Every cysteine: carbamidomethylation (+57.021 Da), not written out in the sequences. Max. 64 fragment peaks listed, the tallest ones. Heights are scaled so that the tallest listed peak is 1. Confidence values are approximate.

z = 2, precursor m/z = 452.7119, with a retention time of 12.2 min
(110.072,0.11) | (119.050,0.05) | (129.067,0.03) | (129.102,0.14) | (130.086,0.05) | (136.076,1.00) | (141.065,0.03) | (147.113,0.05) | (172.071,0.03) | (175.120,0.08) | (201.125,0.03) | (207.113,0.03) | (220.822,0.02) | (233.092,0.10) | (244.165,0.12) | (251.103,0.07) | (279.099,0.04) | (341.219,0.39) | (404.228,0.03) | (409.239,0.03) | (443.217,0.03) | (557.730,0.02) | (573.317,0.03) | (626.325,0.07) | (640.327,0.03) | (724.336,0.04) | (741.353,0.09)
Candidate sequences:
  YDNGNPPK, firm
Modifications: none | Monoisotopic mass: 903.4086 Da | Error: +0.7 ppm | Residues whose order the peaks leave open: N3-N5
Annotation: 136.08 immonium Y; 341.22 y3; 129.10 y1-H2O; 244.17 y2; 741.35 y7; 626.33 y6; 251.10 a2; 147.11 y1; 130.09 y1-NH3; 279.10 b2; 172.07 internal-NG

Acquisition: This sample is of Homo sapiens origin. Experimental condition: material: urine; method: Orbitrap Exploris 480, FAIMS 3 compensation voltages, 180 min gradient. Protein digestion was performed with trypsin. Spectra were acquired by HCD fragmentation.